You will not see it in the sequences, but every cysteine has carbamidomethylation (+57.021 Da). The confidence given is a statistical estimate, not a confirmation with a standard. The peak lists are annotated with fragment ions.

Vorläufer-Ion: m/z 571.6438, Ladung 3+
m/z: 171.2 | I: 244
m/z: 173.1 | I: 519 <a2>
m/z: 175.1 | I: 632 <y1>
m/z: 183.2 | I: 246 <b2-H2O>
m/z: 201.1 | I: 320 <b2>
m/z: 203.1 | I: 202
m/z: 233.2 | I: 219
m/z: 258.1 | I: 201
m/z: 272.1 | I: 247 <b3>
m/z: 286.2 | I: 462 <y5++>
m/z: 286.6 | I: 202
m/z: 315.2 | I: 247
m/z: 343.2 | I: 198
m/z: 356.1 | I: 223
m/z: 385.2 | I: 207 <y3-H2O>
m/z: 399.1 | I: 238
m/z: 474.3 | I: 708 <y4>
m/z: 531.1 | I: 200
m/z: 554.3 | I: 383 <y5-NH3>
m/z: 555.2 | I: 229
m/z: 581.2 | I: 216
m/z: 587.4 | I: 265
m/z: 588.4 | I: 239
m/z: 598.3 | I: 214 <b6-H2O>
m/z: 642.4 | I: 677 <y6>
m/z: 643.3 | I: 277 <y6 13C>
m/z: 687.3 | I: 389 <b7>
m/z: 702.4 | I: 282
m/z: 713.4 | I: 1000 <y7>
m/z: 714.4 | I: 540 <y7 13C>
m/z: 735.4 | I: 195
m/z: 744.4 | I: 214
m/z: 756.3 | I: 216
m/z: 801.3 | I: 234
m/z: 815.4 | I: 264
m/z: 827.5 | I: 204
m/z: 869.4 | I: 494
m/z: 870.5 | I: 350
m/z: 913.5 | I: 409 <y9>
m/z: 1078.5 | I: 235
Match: VTASQEALSLAAPALDR, confident
Elemental formula: C73H125N21O26
Theoretical neutral mass: 1711.9105 Da
Precursor mass error: -0.5 ppm
Share of listed intensity explained: 55%
Protein: Uncharacterized protein (Tery_4120, Q10X96)
Position in protein: 80-96
Residues whose order the peaks leave open: V1-T2, S4-A7, S9-L10, A14-D16

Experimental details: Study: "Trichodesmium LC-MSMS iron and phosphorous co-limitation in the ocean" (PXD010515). Taxon: Trichodesmium erythraeum IMS101. Sample conditions: strain: IMS101. The enzyme used for digestion was trypsin. Analysis was carried out on Orbitrap Fusion. Low-resolution MS/MS; allow 0.5 m/z on fragment masses.